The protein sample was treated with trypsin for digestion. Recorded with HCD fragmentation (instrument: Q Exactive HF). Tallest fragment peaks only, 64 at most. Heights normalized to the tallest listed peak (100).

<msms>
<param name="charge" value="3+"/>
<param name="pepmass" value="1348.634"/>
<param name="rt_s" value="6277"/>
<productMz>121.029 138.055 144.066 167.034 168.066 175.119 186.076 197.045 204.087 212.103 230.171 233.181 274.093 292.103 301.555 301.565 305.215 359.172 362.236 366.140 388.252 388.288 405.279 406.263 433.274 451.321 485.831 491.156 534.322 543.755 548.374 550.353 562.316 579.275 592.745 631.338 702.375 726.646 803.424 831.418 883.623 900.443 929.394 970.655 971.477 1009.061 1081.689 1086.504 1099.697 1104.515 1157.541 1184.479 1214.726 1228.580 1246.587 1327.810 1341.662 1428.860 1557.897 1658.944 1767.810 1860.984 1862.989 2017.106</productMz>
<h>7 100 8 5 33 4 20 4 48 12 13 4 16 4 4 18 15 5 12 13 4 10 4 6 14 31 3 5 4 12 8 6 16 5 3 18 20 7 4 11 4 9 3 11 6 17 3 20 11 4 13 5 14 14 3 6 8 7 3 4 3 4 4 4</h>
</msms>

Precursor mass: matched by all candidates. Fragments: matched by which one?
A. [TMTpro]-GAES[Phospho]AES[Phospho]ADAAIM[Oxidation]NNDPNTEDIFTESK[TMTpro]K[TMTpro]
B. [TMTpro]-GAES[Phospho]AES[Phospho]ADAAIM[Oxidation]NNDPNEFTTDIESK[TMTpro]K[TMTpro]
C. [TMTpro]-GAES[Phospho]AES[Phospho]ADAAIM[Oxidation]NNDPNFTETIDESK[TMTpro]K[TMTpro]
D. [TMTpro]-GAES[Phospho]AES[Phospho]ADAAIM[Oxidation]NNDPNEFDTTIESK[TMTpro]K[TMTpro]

C, namely [TMTpro]-GAES[Phospho]AES[Phospho]ADAAIM[Oxidation]NNDPNFTETIDESK[TMTpro]K[TMTpro].

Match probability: 0.99
Explained peaks: 451.321 (y1), 883.623 (y2), 970.655 (y3), 485.831 (y3++), 1099.697 (y4), 550.353 (y4++), 1214.726 (y5), 1327.810 (y6), 1428.860 (y7), 1557.897 (y8), 1658.944 (y9), 2017.106 (y12), 1009.061 (y12++), 362.236 (b1), 433.274 (b2), 562.316 (b3), 929.394 (b6), 1081.689 (y4-H2O), 631.338 (b4-H3PO4), 702.375 (b5-H3PO4), 831.418 (b6-H3PO4), 1184.479 (b9-H3PO4), 405.279 (a2), 534.322 (a3), 359.172 (internal PNF), 491.156 (internal M[Oxidation]NND), 305.215 (cleaved tag)